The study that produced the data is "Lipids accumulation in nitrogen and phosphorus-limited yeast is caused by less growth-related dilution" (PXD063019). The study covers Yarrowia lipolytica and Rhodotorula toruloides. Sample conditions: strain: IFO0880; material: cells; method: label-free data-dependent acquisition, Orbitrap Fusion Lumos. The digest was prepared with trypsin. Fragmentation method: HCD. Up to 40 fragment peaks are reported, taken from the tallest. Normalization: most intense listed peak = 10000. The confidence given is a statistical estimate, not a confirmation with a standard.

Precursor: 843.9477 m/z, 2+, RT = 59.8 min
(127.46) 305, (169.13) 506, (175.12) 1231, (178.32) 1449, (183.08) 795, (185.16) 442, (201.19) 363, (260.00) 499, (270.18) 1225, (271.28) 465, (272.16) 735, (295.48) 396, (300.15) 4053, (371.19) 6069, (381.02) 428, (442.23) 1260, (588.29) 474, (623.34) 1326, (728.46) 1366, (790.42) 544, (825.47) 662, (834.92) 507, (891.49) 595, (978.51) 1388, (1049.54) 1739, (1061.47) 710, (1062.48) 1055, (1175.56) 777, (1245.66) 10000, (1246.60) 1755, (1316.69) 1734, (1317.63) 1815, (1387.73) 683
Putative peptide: (ac)-SAVAAPVASTSAATIEAK [0.90]
Mods: acetylation on the N-terminus
Molecular formula: C72H123N19O27
Precursor error: -1.6 ppm
Explained intensity: 65%
Backbone bonds with an ion: 7 of 17
Fragment assignments:
790.42 y8
891.49 y9
978.51 y10
1049.54 y11
1245.66 y13
623.34 y13^2
1316.69 y14
1387.73 y15
300.15 b3
371.19 b4
442.23 b5
183.08 b2-18
272.16 a3